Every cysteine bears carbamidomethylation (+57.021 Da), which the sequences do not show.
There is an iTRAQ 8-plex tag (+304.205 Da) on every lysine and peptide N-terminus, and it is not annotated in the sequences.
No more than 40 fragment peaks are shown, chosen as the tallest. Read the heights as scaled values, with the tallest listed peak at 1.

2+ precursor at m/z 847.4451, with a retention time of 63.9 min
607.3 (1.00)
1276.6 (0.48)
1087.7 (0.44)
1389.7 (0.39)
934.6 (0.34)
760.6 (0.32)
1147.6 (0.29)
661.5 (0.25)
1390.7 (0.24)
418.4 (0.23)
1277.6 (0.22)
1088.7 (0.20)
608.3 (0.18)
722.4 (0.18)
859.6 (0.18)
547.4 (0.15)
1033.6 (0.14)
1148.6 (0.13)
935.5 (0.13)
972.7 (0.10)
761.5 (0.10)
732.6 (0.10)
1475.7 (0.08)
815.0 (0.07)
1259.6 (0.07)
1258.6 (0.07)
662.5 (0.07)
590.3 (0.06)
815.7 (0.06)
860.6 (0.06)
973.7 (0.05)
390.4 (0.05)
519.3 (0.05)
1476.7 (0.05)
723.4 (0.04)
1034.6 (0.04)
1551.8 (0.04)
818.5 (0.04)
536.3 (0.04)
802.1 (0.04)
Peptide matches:
- IENVVLDANCSR (confidence 0.99)
Elemental formula: C63[13C]7H120N21[15N]O24S | Calculated mass: 1692.8772 Da | Precursor error: -0.9 ppm | Matched intensity: 85% | Backbone bonds with an ion: 8 of 11 | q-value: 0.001 | From protein: Polyadenylate-binding protein-interacting protein 1 (Paip1, A0A0G2JVP5) | Measured neutral mass: 1692.876 Da
Ion assignments: 607.3 -> y(5) | 1276.6 -> y(11) | 1087.7 -> b(7) | 934.6 -> y(8) | 760.6 -> b(4) | 1147.6 -> y(10) | 661.5 -> b(3) | 418.4 -> b(1) | 1277.6 -> y(11) M+1 | 1088.7 -> b(7) M+1 | 608.3 -> y(5) M+1 | 722.4 -> y(6) | 859.6 -> b(5) | 547.4 -> b(2) | 1033.6 -> y(9) | 1148.6 -> y(10) M+1 | 935.5 -> y(8) M+1 | 972.7 -> b(6) | 761.5 -> b(4) M+1 | 732.6 -> a(4) | 1259.6 -> y(11)-NH3 | 1258.6 -> y(11)-H2O | 662.5 -> b(3) M+1 | 590.3 -> y(5)-NH3 | 860.6 -> b(5) M+1 | 973.7 -> b(6) M+1 | 390.4 -> a(1) | 723.4 -> y(6) M+1 | 1034.6 -> y(9) M+1 | 818.5 -> y(7)-NH3 | 536.3 -> y(4)

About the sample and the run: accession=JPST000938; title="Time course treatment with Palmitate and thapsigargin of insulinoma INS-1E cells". Species of origin: Rattus rattus. Sample details: material: INS-1E insulinoma cells; strain: INS-1E. Protease used: trypsin. For these measurements the instrument was LTQ Orbitrap Velos and fragmentation was done by CID. Fragment masses are of low resolution, good to about 0.5 m/z.